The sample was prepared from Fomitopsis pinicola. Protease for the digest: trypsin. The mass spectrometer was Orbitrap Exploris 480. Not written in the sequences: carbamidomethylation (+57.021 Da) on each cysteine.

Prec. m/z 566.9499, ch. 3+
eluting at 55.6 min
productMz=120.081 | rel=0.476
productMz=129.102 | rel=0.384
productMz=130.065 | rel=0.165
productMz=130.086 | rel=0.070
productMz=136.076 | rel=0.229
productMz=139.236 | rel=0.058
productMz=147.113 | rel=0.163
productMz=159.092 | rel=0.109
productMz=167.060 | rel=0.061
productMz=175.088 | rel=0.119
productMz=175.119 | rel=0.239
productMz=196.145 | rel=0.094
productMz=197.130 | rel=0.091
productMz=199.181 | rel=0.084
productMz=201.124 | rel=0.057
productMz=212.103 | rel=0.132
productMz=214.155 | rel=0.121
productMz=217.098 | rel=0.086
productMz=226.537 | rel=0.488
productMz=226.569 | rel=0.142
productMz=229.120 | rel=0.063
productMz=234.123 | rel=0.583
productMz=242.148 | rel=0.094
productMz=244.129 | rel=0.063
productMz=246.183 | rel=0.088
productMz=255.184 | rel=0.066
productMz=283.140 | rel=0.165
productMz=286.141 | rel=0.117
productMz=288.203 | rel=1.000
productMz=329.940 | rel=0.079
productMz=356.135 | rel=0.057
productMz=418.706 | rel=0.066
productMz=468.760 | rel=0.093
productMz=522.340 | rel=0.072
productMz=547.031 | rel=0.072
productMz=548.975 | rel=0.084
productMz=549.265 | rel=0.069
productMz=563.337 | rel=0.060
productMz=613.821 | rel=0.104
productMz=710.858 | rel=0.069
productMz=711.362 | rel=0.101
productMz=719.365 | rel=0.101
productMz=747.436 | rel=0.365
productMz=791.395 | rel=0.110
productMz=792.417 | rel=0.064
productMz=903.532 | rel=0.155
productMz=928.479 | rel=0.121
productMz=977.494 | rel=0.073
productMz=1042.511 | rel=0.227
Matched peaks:
- 175.119: y1 +R
- 791.395: y6
- 928.479: y7 +H
- 1042.511: y8 +N
- 613.821: y10++ +AI
- 719.365: y12++ +PN
- 710.858: y12-NH3++
- 234.123: a2
- 283.140: PNA internal
- 120.081: imm F
- 159.092: imm W
- 711.362: y12-NH3++ isotope
Best hit: NFPNAINHTIEWSR - probable, 90%
Modifications: none
Bond coverage: 6 of 13
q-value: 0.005
Residues the ladder does not order: N1-F2, P3-N4, A5-I6, T9-S13